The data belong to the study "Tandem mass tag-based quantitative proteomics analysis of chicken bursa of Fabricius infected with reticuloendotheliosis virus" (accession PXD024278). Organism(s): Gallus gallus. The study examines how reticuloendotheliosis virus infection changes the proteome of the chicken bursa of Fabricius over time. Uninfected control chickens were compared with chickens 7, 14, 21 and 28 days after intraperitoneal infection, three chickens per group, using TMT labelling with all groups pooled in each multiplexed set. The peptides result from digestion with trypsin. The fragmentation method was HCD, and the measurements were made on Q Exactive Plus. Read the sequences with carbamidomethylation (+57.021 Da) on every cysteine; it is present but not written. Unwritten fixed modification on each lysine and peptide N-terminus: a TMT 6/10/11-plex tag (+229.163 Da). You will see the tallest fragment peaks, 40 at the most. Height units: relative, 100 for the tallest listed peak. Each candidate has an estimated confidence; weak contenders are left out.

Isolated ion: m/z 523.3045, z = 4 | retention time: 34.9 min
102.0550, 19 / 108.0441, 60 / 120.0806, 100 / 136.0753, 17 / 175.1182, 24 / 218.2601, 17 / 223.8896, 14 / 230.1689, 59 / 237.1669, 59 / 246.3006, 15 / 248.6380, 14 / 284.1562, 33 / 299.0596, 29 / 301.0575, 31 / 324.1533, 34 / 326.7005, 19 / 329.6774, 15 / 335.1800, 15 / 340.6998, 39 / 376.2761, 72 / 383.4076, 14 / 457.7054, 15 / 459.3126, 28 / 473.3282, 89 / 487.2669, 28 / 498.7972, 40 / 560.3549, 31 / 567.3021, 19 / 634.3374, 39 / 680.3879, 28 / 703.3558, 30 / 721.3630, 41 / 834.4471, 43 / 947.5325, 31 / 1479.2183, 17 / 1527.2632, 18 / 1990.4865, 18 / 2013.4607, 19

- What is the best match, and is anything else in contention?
  - EQFSILFPPELSPK, 0.99

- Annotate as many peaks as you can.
  102.06 is imm E, 120.08 is imm F, 230.17 is whole tag, 237.17 is y2²⁺, 324.15 is internal PPE, 376.28 is y1, 473.33 is y2, 487.27 is b2, 498.80 is y7²⁺, 560.35 is y3, 634.34 is b3, 703.36 is b4-H2O, 721.36 is b4, 834.45 is b5, 947.53 is b6